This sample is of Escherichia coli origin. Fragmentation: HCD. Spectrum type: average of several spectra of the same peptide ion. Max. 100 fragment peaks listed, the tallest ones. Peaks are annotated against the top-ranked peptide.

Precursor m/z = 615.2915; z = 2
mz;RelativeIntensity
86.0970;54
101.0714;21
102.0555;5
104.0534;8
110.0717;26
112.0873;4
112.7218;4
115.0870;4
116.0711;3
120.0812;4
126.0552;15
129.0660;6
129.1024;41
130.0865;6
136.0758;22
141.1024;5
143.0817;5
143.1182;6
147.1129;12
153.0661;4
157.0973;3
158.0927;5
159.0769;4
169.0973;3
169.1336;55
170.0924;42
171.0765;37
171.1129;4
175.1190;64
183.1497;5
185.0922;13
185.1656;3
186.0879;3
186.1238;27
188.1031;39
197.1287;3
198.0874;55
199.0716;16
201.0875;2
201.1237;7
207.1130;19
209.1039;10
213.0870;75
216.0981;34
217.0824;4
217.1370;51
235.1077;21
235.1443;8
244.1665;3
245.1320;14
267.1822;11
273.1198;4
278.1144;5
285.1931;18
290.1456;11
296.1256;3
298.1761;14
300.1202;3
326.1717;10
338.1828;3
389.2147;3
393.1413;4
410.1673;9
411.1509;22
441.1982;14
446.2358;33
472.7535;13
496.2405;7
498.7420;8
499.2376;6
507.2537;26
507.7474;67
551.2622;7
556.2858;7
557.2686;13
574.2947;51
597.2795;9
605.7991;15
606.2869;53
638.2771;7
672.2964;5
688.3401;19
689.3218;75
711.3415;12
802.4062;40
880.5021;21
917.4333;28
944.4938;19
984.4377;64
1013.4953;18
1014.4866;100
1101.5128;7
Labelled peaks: imm(L/I) at 86.10; a1+ at 101.07; imm(R-NH3) at 112.09; internal GV-CO at 129.10; internal GV at 157.10; y1-NH3+ at 158.09; y1+ at 175.12; internal SP at 185.09; internal QG at 186.09; a2+ at 188.10; b2-H2O+ at 198.09; b2-NH3+ at 199.07; internal PD at 213.09; b2+ at 216.10; y2-NH3+ at 273.12; y2+ at 290.15; b3-NH3+ at 296.13; internal SPD at 300.12; internal PDI at 326.17; y3+ at 389.21; b4-H2O+ at 410.17; b4-NH3+ at 411.15; internal PDIN[Deamidated] at 441.20; y4+ at 446.24; y9-H2O++ at 498.74; y9-NH3++ at 499.24; y9++ at 507.75; y10++ at 551.26; y5-H2O+ at 556.29; y5-NH3+ at 557.27; y5+ at 574.29; precursor-H2O++ at 606.29; b6-H2O+ at 638.28; y6-NH3+ at 672.30; y6+ at 689.32; y7+ at 802.41; y8+ at 917.43; y9+ at 1014.49; y10+ at 1101.51
Peptide matches:
#1 QSPDIN[Deamidated]QGVDR | 99%
Modifications: deamidation on N6; Calculated mass: 1228.5684 Da; Protein match: S-adenosylmethionine synthase (metK, P0A817); Protein positions: 99-109; Organism: Escherichia coli